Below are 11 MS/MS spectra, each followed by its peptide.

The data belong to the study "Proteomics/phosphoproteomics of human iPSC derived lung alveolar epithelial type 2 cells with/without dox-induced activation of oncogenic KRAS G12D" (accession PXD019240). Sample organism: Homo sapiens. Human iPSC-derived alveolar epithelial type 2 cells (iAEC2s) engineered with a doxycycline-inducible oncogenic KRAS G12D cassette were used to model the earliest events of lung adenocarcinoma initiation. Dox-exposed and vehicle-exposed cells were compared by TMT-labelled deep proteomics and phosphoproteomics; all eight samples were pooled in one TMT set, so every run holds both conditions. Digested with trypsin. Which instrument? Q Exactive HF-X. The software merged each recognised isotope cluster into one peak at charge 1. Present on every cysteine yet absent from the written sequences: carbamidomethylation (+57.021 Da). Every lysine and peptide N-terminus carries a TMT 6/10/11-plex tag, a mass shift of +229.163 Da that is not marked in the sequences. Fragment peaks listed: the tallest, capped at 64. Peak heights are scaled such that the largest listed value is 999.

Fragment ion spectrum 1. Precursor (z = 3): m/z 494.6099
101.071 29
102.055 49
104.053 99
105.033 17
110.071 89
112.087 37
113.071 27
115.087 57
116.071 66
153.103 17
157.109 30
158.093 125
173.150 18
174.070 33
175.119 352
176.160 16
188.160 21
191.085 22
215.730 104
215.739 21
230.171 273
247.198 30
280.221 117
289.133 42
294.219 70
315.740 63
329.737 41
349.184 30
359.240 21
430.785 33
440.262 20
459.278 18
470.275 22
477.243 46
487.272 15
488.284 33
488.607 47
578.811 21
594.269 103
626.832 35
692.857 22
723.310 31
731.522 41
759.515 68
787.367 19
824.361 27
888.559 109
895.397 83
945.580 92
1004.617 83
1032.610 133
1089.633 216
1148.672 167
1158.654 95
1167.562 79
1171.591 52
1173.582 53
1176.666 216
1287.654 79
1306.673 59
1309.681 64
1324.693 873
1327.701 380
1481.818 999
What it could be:
1. KATEGSGSMR - 0.99
Theoretical neutral mass: 1480.8074 Da
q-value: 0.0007
Observed mass: 1480.808 Da
Ions assigned:
| m/z | ion |
|---|---|
| 102.055 | imm E |
| 104.053 | imm M |
| 112.087 | imm R-NH3 |
| 157.109 | y1-H2O |
| 158.093 | y1-NH3 |
| 175.119 | y1 |
| 230.171 | whole tag |
| 289.133 | y2-NH3 |
| 294.219 | b1^2 |
| 329.737 | b2^2 |
| 488.607 | precursor-H2O^3 |
| 594.269 | y6 |
| 723.310 | y7 |
| 731.522 | a3 |
| 759.515 | b3 |
| 824.361 | y8 |
| 888.559 | b4 |
| 895.397 | y9 |
| 945.580 | b5 |
| 1004.617 | a6 |
| 1032.610 | b6 |
| 1089.633 | b7 |
| 1148.672 | a8 |
| 1158.654 | b8-H2O |
| 1176.666 | b8 |
| 1481.818 | precursor |

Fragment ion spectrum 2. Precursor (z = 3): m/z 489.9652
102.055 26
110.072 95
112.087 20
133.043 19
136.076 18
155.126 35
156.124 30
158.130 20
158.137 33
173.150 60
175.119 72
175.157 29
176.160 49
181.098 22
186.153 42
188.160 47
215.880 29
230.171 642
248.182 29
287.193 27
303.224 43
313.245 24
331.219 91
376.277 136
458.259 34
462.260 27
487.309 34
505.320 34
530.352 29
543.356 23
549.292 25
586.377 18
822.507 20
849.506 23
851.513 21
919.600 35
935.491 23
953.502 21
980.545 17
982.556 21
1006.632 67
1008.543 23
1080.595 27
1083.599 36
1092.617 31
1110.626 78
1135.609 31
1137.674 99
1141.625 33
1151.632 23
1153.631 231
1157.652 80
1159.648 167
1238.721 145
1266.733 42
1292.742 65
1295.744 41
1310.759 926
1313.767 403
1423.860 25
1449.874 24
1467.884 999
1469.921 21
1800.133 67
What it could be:
1. TMSGKEK - 0.90
Theoretical neutral mass: 1466.8735 Da
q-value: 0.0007
Observed mass: 1466.874 Da
Ions assigned:
| m/z | ion |
|---|---|
| 102.055 | imm E |
| 230.171 | whole tag |
| 303.224 | a1 |
| 331.219 | b1 |
| 376.277 | y1 |
| 462.260 | b2 |
| 487.309 | y2-H2O |
| 505.320 | y2 |
| 549.292 | b3 |
| 919.600 | y4 |
| 1006.632 | y5 |
| 1092.617 | b6 |
| 1137.674 | y6 |
| 1467.884 | precursor |

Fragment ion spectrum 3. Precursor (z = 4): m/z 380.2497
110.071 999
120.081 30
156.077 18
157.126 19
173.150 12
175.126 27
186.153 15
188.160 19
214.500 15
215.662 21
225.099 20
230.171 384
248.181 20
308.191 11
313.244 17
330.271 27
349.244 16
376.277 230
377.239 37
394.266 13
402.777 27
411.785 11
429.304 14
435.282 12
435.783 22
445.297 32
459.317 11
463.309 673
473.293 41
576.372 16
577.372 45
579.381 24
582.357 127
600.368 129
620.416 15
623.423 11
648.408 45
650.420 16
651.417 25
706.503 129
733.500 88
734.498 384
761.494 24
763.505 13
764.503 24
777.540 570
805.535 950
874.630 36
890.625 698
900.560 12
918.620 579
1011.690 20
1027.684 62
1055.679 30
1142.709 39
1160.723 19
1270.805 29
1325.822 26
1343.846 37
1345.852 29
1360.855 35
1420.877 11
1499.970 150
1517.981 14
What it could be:
1. FKALHSK - 0.99
Theoretical neutral mass: 1516.9698 Da
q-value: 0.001
Observed mass: 1516.970 Da
Ions assigned:
| m/z | ion |
|---|---|
| 110.071 | imm H |
| 120.081 | imm F |
| 225.099 | internal HS |
| 230.171 | whole tag |
| 349.244 | a1 |
| 376.277 | y1 |
| 377.239 | b1 |
| 394.266 | b3-H2O^2 |
| 429.304 | internal KA |
| 445.297 | y2-H2O |
| 463.309 | y2 |
| 582.357 | y3-H2O |
| 600.368 | y3 |
| 706.503 | a2 |
| 734.498 | b2 |
| 777.540 | a3 |
| 805.535 | b3 |
| 890.625 | a4 |
| 918.620 | b4 |
| 1027.684 | a5 |
| 1055.679 | b5 |
| 1142.709 | b6 |
| 1517.981 | precursor |

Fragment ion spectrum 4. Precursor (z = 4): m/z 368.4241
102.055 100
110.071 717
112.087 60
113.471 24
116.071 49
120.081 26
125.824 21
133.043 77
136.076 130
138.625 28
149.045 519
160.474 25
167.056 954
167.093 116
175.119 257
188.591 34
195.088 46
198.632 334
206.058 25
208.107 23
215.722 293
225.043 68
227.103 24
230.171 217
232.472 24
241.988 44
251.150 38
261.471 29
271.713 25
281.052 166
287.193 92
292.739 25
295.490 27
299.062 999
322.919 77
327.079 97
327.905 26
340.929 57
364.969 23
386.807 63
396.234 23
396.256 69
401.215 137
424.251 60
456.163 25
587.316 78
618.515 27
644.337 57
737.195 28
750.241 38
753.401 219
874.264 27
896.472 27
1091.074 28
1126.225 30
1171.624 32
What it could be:
1. GHYGHECPER - 0.99
Theoretical neutral mass: 1469.6673 Da
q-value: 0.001
Observed mass: 1469.667 Da
Ions assigned:
| m/z | ion |
|---|---|
| 102.055 | imm E |
| 110.071 | imm H |
| 112.087 | imm R-NH3 |
| 133.043 | imm C(cam) |
| 136.076 | imm Y |
| 175.119 | y1 |
| 230.171 | whole tag |
| 287.193 | b1 |
| 396.256 | a2 |
| 401.215 | y3 |
| 424.251 | b2 |
| 587.316 | b3 |
| 644.337 | b4 |

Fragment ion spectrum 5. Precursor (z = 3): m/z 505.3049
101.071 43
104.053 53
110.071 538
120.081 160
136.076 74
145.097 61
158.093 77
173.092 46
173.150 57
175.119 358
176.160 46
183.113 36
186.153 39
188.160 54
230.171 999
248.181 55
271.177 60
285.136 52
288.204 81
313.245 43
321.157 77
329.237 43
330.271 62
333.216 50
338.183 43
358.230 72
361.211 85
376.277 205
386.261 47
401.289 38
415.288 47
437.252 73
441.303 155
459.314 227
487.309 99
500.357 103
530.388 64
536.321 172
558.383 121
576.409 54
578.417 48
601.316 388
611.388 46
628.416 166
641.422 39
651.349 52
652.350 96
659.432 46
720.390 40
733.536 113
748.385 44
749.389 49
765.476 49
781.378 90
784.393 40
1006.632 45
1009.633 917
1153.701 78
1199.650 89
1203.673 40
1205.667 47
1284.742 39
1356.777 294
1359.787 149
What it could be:
1. MFSADKK - 0.90
Theoretical neutral mass: 1512.8943 Da
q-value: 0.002
Observed mass: 1512.893 Da
Ions assigned:
| m/z | ion |
|---|---|
| 104.053 | imm M |
| 120.081 | imm F |
| 230.171 | whole tag |
| 333.216 | a1 |
| 361.211 | b1 |
| 376.277 | y1 |
| 733.536 | y2 |
| 781.378 | b5 |
| 1006.632 | y5 |
| 1153.701 | y6 |

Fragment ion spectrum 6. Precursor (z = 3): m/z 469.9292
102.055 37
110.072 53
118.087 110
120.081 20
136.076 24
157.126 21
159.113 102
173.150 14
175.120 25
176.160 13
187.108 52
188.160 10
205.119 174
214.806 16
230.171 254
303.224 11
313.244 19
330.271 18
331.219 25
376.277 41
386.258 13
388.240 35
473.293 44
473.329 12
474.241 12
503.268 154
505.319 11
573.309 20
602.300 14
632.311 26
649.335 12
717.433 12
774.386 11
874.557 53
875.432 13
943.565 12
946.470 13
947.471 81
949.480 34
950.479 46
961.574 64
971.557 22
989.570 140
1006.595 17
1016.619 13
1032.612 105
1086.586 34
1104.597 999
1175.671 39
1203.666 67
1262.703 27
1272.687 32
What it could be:
1. TGDEKDVSV - 0.99
Theoretical neutral mass: 1406.7659 Da
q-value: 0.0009
Observed mass: 1406.766 Da
Ions assigned:
| m/z | ion |
|---|---|
| 102.055 | imm E |
| 118.087 | y1 |
| 187.108 | y2-H2O |
| 205.119 | y2 |
| 230.171 | whole tag |
| 303.224 | a1 |
| 331.219 | b1 |
| 388.240 | b2 |
| 473.293 | internal KD |
| 503.268 | b3 |
| 632.311 | b4 |
| 961.574 | a5 |
| 971.557 | b5-H2O |
| 989.570 | b5 |
| 1086.586 | b6-H2O |
| 1104.597 | b6 |
| 1175.671 | a7 |
| 1203.666 | b7 |
| 1272.687 | b8-H2O |

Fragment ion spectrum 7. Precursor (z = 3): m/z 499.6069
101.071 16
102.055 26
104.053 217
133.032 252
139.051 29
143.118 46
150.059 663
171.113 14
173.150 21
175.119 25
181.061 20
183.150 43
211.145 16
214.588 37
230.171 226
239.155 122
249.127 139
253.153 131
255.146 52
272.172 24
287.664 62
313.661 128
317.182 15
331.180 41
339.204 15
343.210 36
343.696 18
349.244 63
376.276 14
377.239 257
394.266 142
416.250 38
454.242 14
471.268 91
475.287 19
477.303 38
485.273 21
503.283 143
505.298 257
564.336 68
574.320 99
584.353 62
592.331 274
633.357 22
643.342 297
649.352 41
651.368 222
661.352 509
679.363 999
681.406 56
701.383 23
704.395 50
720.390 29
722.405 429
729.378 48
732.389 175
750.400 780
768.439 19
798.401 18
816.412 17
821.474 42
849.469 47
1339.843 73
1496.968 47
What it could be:
1. WSPESPLQAPR - 0.90
Theoretical neutral mass: 1495.7986 Da
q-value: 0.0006
Observed mass: 1495.799 Da
Ions assigned:
| m/z | ion |
|---|---|
| 101.071 | imm Q |
| 102.055 | imm E |
| 175.119 | y1 |
| 230.171 | whole tag |
| 255.146 | y2-NH3 |
| 272.172 | y2 |
| 343.210 | y3 |
| 416.250 | b1 |
| 454.242 | y4-NH3 |
| 471.268 | y4 |
| 475.287 | a2 |
| 485.273 | b2-H2O |
| 503.283 | b2 |
| 584.353 | y5 |
| 681.406 | y6 |
| 701.383 | a4 |
| 729.378 | b4 |
| 768.439 | y7 |
| 798.401 | b5-H2O |
| 816.412 | b5 |

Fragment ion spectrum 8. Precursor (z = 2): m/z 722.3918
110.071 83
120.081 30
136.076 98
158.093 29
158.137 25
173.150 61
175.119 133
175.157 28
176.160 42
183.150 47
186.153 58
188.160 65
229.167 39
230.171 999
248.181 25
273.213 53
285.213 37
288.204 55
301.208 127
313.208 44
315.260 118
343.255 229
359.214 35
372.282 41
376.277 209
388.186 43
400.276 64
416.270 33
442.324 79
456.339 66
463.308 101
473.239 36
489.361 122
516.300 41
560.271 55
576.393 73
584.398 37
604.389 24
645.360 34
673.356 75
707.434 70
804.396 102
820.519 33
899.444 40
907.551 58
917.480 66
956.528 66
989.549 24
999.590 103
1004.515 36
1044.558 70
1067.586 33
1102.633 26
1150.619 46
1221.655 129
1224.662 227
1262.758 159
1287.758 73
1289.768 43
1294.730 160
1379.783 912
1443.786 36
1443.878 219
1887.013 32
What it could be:
1. M(ox)CSLMLSK - 0.90
Theoretical neutral mass: 1442.7701 Da
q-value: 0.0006
Observed mass: 1442.769 Da
Ions assigned:
| m/z | ion |
|---|---|
| 230.171 | whole tag |
| 376.277 | y1 |
| 463.308 | y2 |
| 473.239 | b2-CH4SO |
| 560.271 | b3-CH4SO |
| 576.393 | y3 |
| 673.356 | b4-CH4SO |
| 707.434 | y4 |
| 804.396 | b5-CH4SO |
| 820.519 | y5 |
| 907.551 | y6 |
| 917.480 | b6-CH4SO |
| 1004.515 | b7-CH4SO |
| 1067.586 | y7 |
| 1443.786 | precursor |

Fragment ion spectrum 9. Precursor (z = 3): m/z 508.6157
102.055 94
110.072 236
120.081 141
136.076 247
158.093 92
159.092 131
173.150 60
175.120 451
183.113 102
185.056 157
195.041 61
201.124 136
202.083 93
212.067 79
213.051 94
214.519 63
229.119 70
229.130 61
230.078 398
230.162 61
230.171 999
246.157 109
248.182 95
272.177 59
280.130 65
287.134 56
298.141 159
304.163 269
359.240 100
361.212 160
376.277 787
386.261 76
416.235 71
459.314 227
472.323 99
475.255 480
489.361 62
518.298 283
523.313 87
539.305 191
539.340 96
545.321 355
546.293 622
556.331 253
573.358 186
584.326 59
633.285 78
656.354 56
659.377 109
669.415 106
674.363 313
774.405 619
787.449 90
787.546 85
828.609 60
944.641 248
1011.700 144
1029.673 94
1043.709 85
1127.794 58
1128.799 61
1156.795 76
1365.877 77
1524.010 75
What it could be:
1. MNALDLNM(ox)K - 0.99
Theoretical neutral mass: 1522.8253 Da
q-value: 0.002
Observed mass: 1522.825 Da
Ions assigned:
| m/z | ion |
|---|---|
| 230.171 | whole tag |
| 361.212 | b1 |
| 376.277 | y1 |
| 459.314 | y2-CH4SO |
| 475.255 | b2 |
| 518.298 | a3 |
| 523.313 | y2 |
| 546.293 | b3 |
| 573.358 | y3-CH4SO |
| 659.377 | b4 |
| 774.405 | b5 |

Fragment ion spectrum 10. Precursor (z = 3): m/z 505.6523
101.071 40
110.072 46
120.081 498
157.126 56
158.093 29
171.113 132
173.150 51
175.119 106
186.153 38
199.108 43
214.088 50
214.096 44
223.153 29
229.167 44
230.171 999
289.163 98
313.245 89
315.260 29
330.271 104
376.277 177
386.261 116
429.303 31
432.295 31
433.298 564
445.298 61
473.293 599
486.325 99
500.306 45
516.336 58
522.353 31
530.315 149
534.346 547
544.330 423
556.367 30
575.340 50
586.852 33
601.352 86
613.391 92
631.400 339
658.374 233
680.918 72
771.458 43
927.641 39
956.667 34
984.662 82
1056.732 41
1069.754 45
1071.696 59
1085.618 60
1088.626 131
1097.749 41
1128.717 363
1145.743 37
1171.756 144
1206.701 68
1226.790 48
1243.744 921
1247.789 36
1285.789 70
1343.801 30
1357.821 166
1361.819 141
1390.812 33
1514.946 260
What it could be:
1. IKLNGLENR - 0.90
Theoretical neutral mass: 1513.9346 Da
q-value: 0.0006
Observed mass: 1513.935 Da
Ions assigned:
| m/z | ion |
|---|---|
| 158.093 | y1-NH3 |
| 175.119 | y1 |
| 230.171 | whole tag |
| 289.163 | y2 |
| 315.260 | a1 |
| 586.852 | y8^2 |
| 927.641 | b4 |
| 956.667 | a5 |
| 984.662 | b5 |
| 1069.754 | a6 |
| 1097.749 | b6 |
| 1226.790 | b7 |
| 1514.946 | precursor |

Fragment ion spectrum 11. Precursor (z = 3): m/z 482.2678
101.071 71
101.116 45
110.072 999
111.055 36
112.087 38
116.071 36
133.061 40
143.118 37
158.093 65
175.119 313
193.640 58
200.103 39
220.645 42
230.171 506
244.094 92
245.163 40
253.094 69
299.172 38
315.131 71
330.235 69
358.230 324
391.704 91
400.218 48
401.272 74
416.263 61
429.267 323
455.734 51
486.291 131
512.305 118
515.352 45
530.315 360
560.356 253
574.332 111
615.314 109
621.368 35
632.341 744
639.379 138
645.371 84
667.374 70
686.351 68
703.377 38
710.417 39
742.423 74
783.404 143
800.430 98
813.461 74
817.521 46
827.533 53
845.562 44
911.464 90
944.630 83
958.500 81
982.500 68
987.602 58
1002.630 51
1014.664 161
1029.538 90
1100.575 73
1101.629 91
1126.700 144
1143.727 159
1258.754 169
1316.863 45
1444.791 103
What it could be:
1. RMDAPASAAAVR - 0.99
Theoretical neutral mass: 1443.7819 Da
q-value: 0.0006
Observed mass: 1443.782 Da
Ions assigned:
| m/z | ion |
|---|---|
| 112.087 | imm R-NH3 |
| 158.093 | y1-NH3 |
| 175.119 | y1 |
| 193.640 | b1^2 |
| 230.171 | whole tag |
| 416.263 | y4 |
| 574.332 | y6 |
| 615.314 | b3-NH3 |
| 632.341 | b3 |
| 645.371 | y7 |
| 686.351 | b4-NH3 |
| 703.377 | b4 |
| 742.423 | y8 |
| 783.404 | b5-NH3 |
| 800.430 | b5 |
| 813.461 | y9 |
| 911.464 | y10-NH3 |
| 958.500 | b7 |
| 1029.538 | b8 |
| 1100.575 | b9 |
| 1444.791 | precursor |